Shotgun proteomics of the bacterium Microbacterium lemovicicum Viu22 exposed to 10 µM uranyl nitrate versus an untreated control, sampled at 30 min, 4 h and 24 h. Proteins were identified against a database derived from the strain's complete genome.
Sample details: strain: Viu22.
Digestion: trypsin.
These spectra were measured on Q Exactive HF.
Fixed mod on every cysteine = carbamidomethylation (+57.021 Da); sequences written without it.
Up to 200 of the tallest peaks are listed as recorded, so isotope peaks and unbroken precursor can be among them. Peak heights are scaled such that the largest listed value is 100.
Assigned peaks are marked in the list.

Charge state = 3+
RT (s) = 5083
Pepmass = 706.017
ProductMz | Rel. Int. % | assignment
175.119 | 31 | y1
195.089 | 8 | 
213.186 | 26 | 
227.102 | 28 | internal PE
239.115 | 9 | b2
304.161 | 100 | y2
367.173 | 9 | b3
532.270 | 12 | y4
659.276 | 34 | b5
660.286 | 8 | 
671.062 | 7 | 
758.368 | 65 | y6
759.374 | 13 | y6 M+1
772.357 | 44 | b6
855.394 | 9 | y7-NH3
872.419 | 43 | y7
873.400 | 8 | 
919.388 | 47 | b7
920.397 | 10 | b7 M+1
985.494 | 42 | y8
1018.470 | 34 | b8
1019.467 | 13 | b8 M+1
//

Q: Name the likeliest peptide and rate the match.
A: THQYELM[Oxidation]VILNPEIDER
Assignment confidence: high

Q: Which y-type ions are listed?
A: y1, y2, y4, y6, y7 and y8.

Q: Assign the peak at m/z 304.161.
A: Assignment for m/z 304.161: y2, i.e. the last 2 residues (ER), charge 1+.

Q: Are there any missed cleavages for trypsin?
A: No missed sites.

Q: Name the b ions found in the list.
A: b2, b3, b5, b6, b7 and b8.